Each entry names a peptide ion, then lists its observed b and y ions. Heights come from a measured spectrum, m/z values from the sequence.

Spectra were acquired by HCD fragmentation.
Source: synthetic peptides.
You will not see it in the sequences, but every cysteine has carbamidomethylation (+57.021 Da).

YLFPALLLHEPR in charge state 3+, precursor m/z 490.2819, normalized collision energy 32
(175.12,5) (y_1)
(269.64,6) (y_4++)
(272.17,70) (y_2)
(277.15,49) (b_2)
(326.18,5) (y_5++)
(382.72,6) (y_6++)
(401.21,12) (y_3)
(424.22,2) (b_3)
(439.27,17) (y_7++)
(474.78,17) (y_8++)
(523.31,100) (y_9++)
(538.27,50) (y_4)
(596.85,43) (y_10++)
(651.36,52) (y_5)
(653.39,3) (y_11++)
(705.40,1) (b_6)
(764.44,41) (y_6)
(877.53,23) (y_7)
(948.56,28) (y_8)
(1045.62,11) (y_9)

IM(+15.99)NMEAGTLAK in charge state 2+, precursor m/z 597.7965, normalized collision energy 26
(147.11,5) (y_1)
(218.15,7) (y_2)
(261.13,32) (b_2)
(331.23,4) (y_3)
(375.17,14) (b_3)
(432.28,2) (y_4)
(489.30,9) (y_5)
(506.21,6) (b_4)
(541.25,37) (y_10++)
(560.34,17) (y_6)
(635.25,3) (b_5)
(689.38,27) (y_7)
(706.29,1) (b_6)
(820.42,17) (y_8)
(864.36,2) (b_8)
(934.47,100) (y_9)
(1048.48,1) (b_10)
(1081.50,12) (y_10)

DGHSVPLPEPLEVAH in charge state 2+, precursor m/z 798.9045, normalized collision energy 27
(156.08,26) (y_1)
(227.11,10) (y_2)
(310.11,20) (b_3)
(326.18,4) (y_3)
(397.15,28) (b_4)
(455.22,2) (y_4)
(496.22,61) (b_5)
(571.80,1) (b_11++)
(593.27,3) (b_6)
(636.32,3) (b_12++)
(665.36,18) (y_6)
(685.85,1) (b_13++)
(706.35,9) (b_7)
(712.88,6) (y_13++)
(741.39,2) (y_14++)
(891.46,24) (y_8)
(932.45,6) (b_9)
(1004.54,2) (y_9)
(1101.59,100) (y_10)
(1142.58,1) (b_11)
(1200.66,6) (y_11)
(1271.63,2) (b_12)
(1287.69,6) (y_12)
(1370.70,2) (b_13)
(1441.73,3) (b_14)

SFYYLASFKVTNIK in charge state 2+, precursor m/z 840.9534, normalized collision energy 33
(147.11,16) (y_1)
(235.11,75) (b_2)
(260.20,10) (y_2)
(374.24,10) (y_3)
(398.17,100) (b_3)
(468.78,3) (y_8++)
(475.29,29) (y_4)
(504.30,8) (y_9++)
(560.84,15) (y_10++)
(561.23,20) (b_4)
(574.36,20) (y_5)
(642.37,18) (y_11++)
(674.32,6) (b_5)
(702.45,18) (y_6)
(723.90,20) (y_12++)
(745.36,4) (b_6)
(797.44,3) (y_13++)
(849.52,17) (y_7)
(936.55,45) (y_8)
(979.46,1) (b_8)
(1007.59,71) (y_9)
(1120.67,42) (y_10)
(1206.62,4) (b_10)
(1283.74,23) (y_11)
(1307.67,2) (b_11)
(1421.71,4) (b_12)
(1446.80,10) (y_12)

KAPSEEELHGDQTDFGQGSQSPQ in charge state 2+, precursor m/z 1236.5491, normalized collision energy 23
(244.13,29) (y_2)
(331.16,13) (y_3)
(459.22,5) (y_4)
(513.27,4) (b_5)
(546.25,4) (y_5)
(603.27,11) (y_6)
(642.31,3) (b_6)
(771.35,7) (b_7)
(788.35,13) (y_8)
(884.44,16) (b_8)
(935.42,24) (y_9)
(963.93,2) (b_18++)
(1007.44,4) (b_19++)
(1021.49,19) (b_9)
(1050.45,4) (y_10)
(1071.47,37) (b_20++)
(1078.52,2) (b_10)
(1114.99,100) (b_21++)
(1136.98,55) (y_21++)
(1151.50,2) (y_11)
(1163.51,10) (b_22++)
(1172.50,14) (y_22++)
(1193.54,11) (b_11)
(1279.55,6) (y_12)
(1321.60,2) (b_12)
(1451.60,2) (y_14)
(1537.68,4) (b_14)

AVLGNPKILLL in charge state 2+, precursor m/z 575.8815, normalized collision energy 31
(132.10,59) (y_1)
(171.11,100) (b_2)
(245.19,44) (y_2)
(341.22,15) (b_4)
(455.26,13) (b_5)
(696.50,50) (y_6)
(793.49,68) (b_8)
(867.57,28) (y_8)
(906.58,99) (b_9)
(980.65,45) (y_9)
(1019.66,27) (b_10)

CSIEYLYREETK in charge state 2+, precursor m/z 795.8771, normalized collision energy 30
(147.11,44) (y_1)
(248.07,66) (b_2)
(248.16,66) (y_2)
(361.15,49) (b_3)
(490.20,52) (b_4)
(672.35,14) (y_10++)
(715.86,20) (y_11++)
(825.41,55) (y_6)
(938.49,50) (y_7)
(1101.56,100) (y_8)
(1230.60,88) (y_9)

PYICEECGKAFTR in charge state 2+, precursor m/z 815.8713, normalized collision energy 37
(175.12,19) (y_1)
(261.12,100) (b_2)
(276.17,6) (y_2)
(374.21,12) (b_3)
(423.24,11) (y_3)
(494.27,16) (y_4)
(534.24,4) (b_4)
(629.27,18) (y_10++)
(679.39,20) (y_6)
(839.42,38) (y_7)
(968.46,33) (y_8)
(1097.50,39) (y_9)
(1257.54,84) (y_10)
(1370.62,53) (y_11)
(1533.68,6) (y_12)

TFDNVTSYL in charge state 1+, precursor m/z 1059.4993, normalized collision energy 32
(249.12,64) (b_2)
(295.17,23) (y_2)
(364.15,52) (b_3)
(382.20,5) (y_3)
(478.19,98) (b_4)
(483.24,7) (y_4)
(577.26,100) (b_5)
(678.31,19) (b_6)
(765.34,10) (b_7)
(928.40,6) (b_8)

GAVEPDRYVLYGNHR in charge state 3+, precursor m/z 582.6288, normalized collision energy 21
(129.07,3) (b_2)
(175.12,2) (y_1)
(228.13,18) (b_3)
(242.12,2) (y_4++)
(323.66,13) (y_5++)
(357.18,12) (b_4)
(380.20,9) (y_6++)
(426.22,2) (y_3)
(429.73,2) (y_7++)
(444.71,6) (b_8++)
(483.24,18) (y_4)
(494.25,13) (b_9++)
(550.79,12) (b_10++)
(589.31,2) (y_9++)
(632.32,5) (b_11++)
(646.31,26) (y_5)
(646.83,2) (y_10++)
(695.35,100) (y_11++)
(759.39,16) (y_6)
(759.88,47) (y_12++)
(786.38,1) (b_14++)
(809.41,17) (y_13++)
(888.42,5) (b_8)
(987.49,10) (b_9)
(1100.57,7) (b_10)

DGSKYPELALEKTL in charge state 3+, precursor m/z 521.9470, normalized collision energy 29
(132.10,11) (y_1)
(173.06,5) (b_2)
(233.15,6) (y_2)
(260.09,1) (b_3)
(302.19,19) (y_5++)
(324.65,7) (b_6++)
(337.71,7) (y_6++)
(361.24,25) (y_3)
(388.18,9) (b_4)
(389.17,17) (b_7++)
(394.25,5) (y_7++)
(445.72,14) (b_8++)
(481.23,4) (b_9++)
(490.29,52) (y_4)
(507.30,4) (y_9++)
(551.25,37) (b_5)
(603.37,62) (y_5)
(648.30,3) (b_6)
(652.88,2) (y_11++)
(674.41,56) (y_6)
(696.39,3) (y_12++)
(716.87,4) (b_13++)
(724.90,1) (y_13++)
(777.34,100) (b_7)
(787.49,14) (y_7)
(890.43,32) (b_8)
(916.53,1) (y_8)
(961.46,16) (b_9)
(1013.59,1) (y_9)

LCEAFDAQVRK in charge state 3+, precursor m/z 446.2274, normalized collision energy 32
(147.11,8) (y_1)
(265.67,5) (y_4++)
(274.12,35) (b_2)
(301.19,39) (y_5++)
(303.21,25) (y_2)
(358.71,18) (y_6++)
(402.28,44) (y_3)
(403.16,12) (b_3)
(432.24,42) (y_7++)
(467.76,40) (y_8++)
(474.20,13) (b_4)
(530.34,53) (y_4)
(532.28,24) (y_9++)
(601.38,100) (y_5)
(612.30,39) (y_10++)
(621.27,2) (b_5)
(716.40,99) (y_6)
(736.30,2) (b_6)
(863.47,63) (y_7)
(934.51,59) (y_8)
(1063.55,7) (y_9)

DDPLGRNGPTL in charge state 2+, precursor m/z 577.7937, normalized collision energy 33
(132.10,11) (y_1)
(231.06,13) (b_2)
(233.15,2) (y_2)
(328.11,21) (b_3)
(330.20,8) (y_3)
(387.22,2) (y_4)
(413.20,3) (b_8++)
(414.24,2) (y_8++)
(441.20,2) (b_4)
(461.72,1) (b_9++)
(462.77,100) (y_9++)
(501.27,1) (y_5)
(512.25,1) (b_10++)
(654.32,3) (b_6)
(657.37,6) (y_6)
(714.39,87) (y_7)
(768.36,2) (b_7)
(825.38,6) (b_8)
(827.47,41) (y_8)
(924.53,26) (y_9)
(1023.49,3) (b_10)

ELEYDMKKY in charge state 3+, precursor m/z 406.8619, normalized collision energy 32
(182.08,100) (y_1)
(243.13,11) (b_2)
(285.16,40) (y_4++)
(310.18,83) (y_2)
(342.67,23) (y_5++)
(424.20,37) (y_6++)
(438.27,51) (y_3)
(488.73,8) (y_7++)
(569.31,34) (y_4)
(684.34,51) (y_5)
(847.40,8) (y_6)